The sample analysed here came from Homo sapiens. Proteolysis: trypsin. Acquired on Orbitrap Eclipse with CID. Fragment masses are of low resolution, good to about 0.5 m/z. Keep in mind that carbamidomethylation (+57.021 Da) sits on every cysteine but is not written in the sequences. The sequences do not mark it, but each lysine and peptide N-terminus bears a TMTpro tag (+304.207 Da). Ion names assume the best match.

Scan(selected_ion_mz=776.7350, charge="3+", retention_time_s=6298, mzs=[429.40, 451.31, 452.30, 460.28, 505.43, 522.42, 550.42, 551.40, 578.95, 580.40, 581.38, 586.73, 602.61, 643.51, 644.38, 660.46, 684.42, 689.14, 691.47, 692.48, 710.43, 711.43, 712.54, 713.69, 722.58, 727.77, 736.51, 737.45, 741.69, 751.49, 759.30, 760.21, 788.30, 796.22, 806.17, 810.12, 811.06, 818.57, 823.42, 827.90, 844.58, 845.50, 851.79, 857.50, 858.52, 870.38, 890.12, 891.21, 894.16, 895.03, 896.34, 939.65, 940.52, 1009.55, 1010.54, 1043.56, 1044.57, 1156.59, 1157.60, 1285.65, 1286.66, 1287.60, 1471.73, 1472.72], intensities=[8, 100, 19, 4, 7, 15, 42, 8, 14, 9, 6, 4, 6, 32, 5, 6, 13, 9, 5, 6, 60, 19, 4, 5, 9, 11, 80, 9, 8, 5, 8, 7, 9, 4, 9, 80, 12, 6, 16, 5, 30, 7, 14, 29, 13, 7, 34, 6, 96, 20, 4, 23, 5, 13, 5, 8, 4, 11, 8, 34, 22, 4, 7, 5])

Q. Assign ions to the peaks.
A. {"y1+": 451.31, "b10++": 810.12, "b9++": 736.51, "y3+": 710.43, "y2+": 550.42, "b8+": 1285.65, "b11++": 890.12, "b8++": 643.51, "y4+": 857.50, "b12++": 939.65, "b8+ iso1": 1286.66, "y1+ iso1": 452.30, "y3+ iso1": 711.43, "y10++": 823.42, "y5++": 522.42, "b7++": 578.95, "b3+": 684.42, "b6+": 1009.55, "y4+ iso1": 858.52, "b7+": 1156.59, "y2+ iso1": 551.40, "b7+ iso1": 1157.60, "y5+": 1043.56, "y4++": 429.40, "b6++": 505.43, "b9+": 1471.73, "y7++": 660.46, "y3-H2O+": 692.48, "b6+ iso1": 1010.54, "b9+ iso1": 1472.72, "y5+ iso1": 1044.57, "y6++": 586.73}

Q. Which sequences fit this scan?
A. SEYPDLFEWFCVK
Assignment confidence: 99%

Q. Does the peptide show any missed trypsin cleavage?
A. No, none.